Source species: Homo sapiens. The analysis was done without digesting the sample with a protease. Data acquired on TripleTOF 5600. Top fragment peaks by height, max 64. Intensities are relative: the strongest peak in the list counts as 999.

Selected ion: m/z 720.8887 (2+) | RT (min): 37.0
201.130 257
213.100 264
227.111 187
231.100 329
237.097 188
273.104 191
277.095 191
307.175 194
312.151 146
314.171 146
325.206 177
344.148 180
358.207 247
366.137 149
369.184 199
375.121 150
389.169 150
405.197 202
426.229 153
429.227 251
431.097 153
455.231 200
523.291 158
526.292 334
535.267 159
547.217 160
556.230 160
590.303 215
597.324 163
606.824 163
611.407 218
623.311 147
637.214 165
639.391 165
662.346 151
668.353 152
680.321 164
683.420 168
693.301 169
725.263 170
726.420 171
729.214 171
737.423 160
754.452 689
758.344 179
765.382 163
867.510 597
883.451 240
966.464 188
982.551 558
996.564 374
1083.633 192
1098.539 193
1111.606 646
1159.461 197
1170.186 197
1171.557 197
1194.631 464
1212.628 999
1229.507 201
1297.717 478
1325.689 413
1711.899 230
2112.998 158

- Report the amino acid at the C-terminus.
  P, proline.

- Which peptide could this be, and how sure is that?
    ETVEDIAARLNIP (prob. 99%)

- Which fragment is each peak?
  y6	683.420
y7	754.452
y9	982.551
y10	1111.606
b2	231.100
b7	758.344
b11	1212.628
b11++	606.824
b12	1325.689
y7-NH3	737.423
y11-NH3++	597.324
b3-H2O	312.151
b5-H2O	556.230
b11-H2O	1194.631

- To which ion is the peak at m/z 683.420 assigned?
  m/z 683.420: y6, the last 6 residues (ARLNIP), charge 1+.

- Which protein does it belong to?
  Sodium/potassium-transporting ATPase subunit alpha-1 (ATP1A1, P05023), residues 639 to 651 (shared; other genes: 2).

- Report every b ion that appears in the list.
  b2, b7, b11 and b12.

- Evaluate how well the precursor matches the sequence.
  The calculated m/z equals 720.8883; accordingly, the error equals +0.6 ppm.